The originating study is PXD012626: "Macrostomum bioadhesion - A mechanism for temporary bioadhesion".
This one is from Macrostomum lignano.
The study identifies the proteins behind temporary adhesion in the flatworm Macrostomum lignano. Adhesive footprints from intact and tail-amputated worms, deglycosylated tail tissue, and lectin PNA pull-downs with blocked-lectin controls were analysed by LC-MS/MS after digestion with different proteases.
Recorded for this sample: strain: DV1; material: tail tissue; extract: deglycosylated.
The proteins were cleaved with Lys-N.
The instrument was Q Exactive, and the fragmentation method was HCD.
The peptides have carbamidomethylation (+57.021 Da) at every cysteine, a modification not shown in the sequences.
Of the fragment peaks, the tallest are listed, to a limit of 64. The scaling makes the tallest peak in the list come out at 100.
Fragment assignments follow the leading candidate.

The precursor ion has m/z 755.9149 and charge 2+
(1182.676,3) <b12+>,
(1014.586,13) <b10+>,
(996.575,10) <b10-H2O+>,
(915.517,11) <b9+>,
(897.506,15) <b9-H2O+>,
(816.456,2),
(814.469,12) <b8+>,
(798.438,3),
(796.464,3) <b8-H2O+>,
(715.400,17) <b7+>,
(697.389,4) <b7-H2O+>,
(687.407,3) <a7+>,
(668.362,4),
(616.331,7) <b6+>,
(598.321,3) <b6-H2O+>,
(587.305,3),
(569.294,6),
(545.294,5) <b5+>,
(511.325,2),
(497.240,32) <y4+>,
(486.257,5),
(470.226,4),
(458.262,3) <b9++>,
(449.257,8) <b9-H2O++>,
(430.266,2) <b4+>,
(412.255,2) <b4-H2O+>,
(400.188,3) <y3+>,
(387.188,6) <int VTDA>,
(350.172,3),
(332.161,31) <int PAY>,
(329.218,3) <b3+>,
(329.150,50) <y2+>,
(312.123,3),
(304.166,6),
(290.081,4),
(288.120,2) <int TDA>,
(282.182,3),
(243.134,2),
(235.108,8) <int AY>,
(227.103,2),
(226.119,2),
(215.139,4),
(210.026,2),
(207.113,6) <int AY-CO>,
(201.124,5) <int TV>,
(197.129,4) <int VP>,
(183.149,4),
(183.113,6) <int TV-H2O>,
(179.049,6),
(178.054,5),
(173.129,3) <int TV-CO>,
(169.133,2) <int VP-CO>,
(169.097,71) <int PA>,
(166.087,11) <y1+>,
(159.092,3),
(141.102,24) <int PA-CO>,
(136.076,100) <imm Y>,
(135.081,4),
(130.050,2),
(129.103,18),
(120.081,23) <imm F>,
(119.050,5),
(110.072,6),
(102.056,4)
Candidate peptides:
- KTVTDAVVTVPAYF (secure, 99%)
Modified residues: none | Chemical formula: C71H111N15O21 | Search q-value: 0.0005